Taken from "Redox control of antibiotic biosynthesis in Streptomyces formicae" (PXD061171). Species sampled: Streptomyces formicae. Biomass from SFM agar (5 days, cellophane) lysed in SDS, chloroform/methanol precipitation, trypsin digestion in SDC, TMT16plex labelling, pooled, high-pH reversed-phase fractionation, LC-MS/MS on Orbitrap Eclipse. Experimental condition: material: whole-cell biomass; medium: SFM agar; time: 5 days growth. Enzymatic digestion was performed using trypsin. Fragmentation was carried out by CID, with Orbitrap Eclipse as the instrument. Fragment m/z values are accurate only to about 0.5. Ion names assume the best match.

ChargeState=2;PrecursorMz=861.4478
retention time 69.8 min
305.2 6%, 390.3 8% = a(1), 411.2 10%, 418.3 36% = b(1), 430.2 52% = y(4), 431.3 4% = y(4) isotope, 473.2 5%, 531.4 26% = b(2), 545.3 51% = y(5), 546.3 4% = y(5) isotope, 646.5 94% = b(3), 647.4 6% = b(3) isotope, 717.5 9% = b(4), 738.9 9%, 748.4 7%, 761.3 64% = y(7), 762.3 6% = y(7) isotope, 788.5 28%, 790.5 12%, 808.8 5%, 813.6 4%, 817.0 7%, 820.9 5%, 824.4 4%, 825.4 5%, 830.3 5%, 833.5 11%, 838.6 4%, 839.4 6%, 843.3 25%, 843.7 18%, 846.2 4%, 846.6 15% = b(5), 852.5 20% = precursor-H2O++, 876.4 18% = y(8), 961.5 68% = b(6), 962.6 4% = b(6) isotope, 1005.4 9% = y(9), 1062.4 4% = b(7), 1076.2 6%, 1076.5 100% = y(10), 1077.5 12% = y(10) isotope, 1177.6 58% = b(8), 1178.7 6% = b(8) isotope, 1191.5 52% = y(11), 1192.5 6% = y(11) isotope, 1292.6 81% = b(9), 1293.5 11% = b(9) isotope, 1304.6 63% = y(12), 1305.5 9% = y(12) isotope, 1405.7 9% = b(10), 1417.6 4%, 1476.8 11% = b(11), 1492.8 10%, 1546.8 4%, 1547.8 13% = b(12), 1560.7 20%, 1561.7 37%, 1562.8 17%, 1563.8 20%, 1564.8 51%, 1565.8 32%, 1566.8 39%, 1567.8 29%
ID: (tmtpro)-LIDAEDTDDLAAR
Confidence: 99%
Lower-ranked matches: none
Modified residues: a TMTpro tag on the N-terminus
Formula: C66[13C]7H121N17[15N]2O28
Calculated mass: 1720.8804 Da
Backbone bonds with an ion: 12 of 12
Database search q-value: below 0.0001
Source protein: Phosphomannomutase (KY5_5049c, A0A291QEX6)
Position in protein: 30-42
Observed mass: 1720.881 Da